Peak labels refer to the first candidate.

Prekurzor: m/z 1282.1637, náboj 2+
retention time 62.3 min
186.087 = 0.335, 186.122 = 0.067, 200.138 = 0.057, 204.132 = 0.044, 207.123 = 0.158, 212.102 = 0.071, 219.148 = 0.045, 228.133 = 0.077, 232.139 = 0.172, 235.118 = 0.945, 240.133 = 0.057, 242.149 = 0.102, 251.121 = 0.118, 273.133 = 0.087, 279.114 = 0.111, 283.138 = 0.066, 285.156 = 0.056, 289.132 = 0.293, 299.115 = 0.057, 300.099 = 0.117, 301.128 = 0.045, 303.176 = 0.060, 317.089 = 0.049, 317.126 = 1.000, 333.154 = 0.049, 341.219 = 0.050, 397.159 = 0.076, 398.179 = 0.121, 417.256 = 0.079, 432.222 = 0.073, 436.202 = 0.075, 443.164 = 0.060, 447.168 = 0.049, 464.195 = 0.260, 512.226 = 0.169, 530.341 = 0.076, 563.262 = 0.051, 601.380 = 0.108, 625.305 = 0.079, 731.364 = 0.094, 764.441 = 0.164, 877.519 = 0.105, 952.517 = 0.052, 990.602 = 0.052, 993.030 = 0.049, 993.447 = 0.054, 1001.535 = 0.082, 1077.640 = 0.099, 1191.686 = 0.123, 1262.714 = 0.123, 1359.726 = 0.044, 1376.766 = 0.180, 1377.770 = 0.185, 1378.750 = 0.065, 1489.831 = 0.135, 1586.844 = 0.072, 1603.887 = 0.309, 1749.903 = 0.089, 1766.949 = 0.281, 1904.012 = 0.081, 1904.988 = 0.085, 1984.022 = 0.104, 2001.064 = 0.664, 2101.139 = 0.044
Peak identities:
- 232.14: y2 +GR
- 417.26: y3 +K(+57.02)
- 530.34: y4 +L
- 601.38: y5 +A
- 764.44: y6 +Y
- 877.52: y7 +I
- 990.60: y8 +I
- 1077.64: y9 +S
- 1191.69: y10 +N
- 1262.71: y11 +A
- 1376.77: y12 +N
- 1489.83: y13 +L
- 1603.89: y14 +N
- 1766.95: y15 +Y
- 1904.01: y16 +H
- 952.52: y16++
- 2001.06: y17 +P
- 186.09: b2 +NA
- 317.13: b3 +M
- 464.20: b4 +F
- 563.26: b5 +V
- 1359.73: y12-NH3
- 1586.84: y14-NH3
- 1749.90: y15-NH3
- 1984.02: y17-NH3
- 299.12: b3-H2O
- 300.10: b3-NH3
- 447.17: b4-NH3
- 289.13: a3
- 436.20: a4
- 200.14: int. NL-CO
- 207.12: int. PH-CO
- 228.13: int. NL
- 235.12: int. PH
- 251.12: int. MF-CO
- 273.13: int. HY-CO
- 279.11: int. MF
- 301.13: int. HY
- 398.18: int. PHY
- 512.23: int. PHYN
- 625.31: int. PHYNL
- 1377.77: y12 isotope
Peptide candidates:
1. NAMFVPHYNLNANSIIYALK(+57.02)GR, 0.35
2. NAMFVPHYNLNANSILYALK(+57.02)GR, 0.35
The sequence fits with Ile and with Leu.
Measured neutral mass: 2562.313 Da

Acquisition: Digestion was done with trypsin. Fragmentation mode: HCD.